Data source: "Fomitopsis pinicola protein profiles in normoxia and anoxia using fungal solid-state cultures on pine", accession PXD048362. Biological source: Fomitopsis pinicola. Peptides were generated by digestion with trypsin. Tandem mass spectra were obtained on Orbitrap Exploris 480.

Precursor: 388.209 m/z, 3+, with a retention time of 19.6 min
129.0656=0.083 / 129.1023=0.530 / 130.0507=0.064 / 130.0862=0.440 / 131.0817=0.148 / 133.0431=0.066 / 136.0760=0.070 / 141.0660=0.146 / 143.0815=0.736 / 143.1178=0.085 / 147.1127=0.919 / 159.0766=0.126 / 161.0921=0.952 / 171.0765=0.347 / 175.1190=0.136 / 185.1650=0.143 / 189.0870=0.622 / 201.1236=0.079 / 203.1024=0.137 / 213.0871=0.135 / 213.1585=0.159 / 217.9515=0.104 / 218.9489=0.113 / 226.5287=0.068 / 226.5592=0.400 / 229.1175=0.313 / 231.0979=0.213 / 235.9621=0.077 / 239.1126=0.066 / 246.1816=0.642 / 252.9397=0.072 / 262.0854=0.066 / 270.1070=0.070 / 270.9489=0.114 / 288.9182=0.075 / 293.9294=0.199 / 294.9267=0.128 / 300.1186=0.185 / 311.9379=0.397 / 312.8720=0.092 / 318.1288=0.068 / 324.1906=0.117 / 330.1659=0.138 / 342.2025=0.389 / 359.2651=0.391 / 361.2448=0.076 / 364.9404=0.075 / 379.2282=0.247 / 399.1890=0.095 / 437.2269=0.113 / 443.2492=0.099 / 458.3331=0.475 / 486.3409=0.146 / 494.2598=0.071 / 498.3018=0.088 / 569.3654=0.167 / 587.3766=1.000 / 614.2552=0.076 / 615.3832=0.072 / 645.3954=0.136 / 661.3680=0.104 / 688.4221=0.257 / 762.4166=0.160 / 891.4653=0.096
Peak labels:
147.1127 → y1
361.2448 → y3
498.3018 → y4
661.3680 → y5
762.4166 → y6
891.4653 → y7
129.1023 → y1-H2O
130.0862 → y1-NH3
437.2269 → y7-H2O++
143.1178 → a2
136.0760 → Y immonium
Matches:
1. LGTETYHTLK (0.50)
2. IGTETYHTLK (0.50)
These differ only by I and L, which have the same mass.
Observed mass: 1161.605 Da